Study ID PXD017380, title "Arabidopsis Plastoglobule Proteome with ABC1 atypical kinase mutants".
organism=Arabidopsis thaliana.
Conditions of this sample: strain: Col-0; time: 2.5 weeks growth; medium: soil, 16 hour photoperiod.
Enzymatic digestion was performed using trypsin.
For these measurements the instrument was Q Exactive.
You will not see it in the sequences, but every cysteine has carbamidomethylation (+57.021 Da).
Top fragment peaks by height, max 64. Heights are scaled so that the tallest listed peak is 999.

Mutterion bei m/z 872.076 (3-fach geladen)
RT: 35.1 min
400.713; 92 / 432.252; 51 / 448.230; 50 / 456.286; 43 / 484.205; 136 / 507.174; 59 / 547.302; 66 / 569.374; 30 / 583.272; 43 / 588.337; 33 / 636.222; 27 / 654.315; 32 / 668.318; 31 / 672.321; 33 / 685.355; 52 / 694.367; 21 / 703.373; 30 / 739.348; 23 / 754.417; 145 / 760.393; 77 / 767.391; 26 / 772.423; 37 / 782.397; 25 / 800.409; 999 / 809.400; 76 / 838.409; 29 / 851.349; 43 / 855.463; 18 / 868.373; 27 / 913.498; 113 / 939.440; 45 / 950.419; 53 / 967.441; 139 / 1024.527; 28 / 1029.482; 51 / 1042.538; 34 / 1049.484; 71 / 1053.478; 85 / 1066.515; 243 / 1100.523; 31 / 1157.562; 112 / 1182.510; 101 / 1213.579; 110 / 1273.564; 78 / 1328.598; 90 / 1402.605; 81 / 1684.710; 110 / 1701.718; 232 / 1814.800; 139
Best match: NNAGYPHNVVFDEDEIPS[Formyl]GVDVAK (confidence 90%)
Modifications: formylation on S18 | Elemental formula: C114H168N30O41 | Calculated mass: 2613.1983 Da | Intensity explained: 76% | Bonds covered: 12 of 23 | Organism: Arabidopsis thaliana
Explained peaks:
400.713; 92 y_8++ / 432.252; 51 y_4+ / 448.230; 50 int. PHNV / 456.286; 43 unknown / 484.205; 136 int. PS[Formyl]GVD / 507.174; 59 int. FDED / 547.302; 66 int. PHNVV / 569.374; 30 unknown / 583.272; 43 int. PS[Formyl]GVDV / 588.337; 33 y_6+ / 636.222; 27 unknown / 654.315; 32 unknown / 668.318; 31 unknown / 672.321; 33 unknown / 685.355; 52 y_7-H2O+ / 694.367; 21 int. PHNVVF / 703.373; 30 y_7+ / 739.348; 23 unknown / 754.417; 145 unknown / 760.393; 77 unknown / 767.391; 26 unknown / 772.423; 37 unknown / 782.397; 25 y_8-H2O+ / 800.409; 999 y_8+ / 809.400; 76 unknown / 838.409; 29 unknown / 851.349; 43 b_15++ / 855.463; 18 unknown / 868.373; 27 b_8+ / 913.498; 113 y_9+ / 939.440; 45 a_9+ / 950.419; 53 b_9-NH3+ / 967.441; 139 b_9+ / 1024.527; 28 y_10-H2O+ / 1029.482; 51 unknown / 1042.538; 34 y_10+ / 1049.484; 71 b_10-NH3+ / 1053.478; 85 unknown / 1066.515; 243 b_10+ / 1100.523; 31 unknown / 1157.562; 112 y_11+ / 1182.510; 101 unknown / 1213.579; 110 b_11+ / 1273.564; 78 unknown / 1328.598; 90 b_12+ / 1402.605; 81 unknown / 1684.710; 110 b_15-NH3+ / 1701.718; 232 b_15+ / 1814.800; 139 b_16+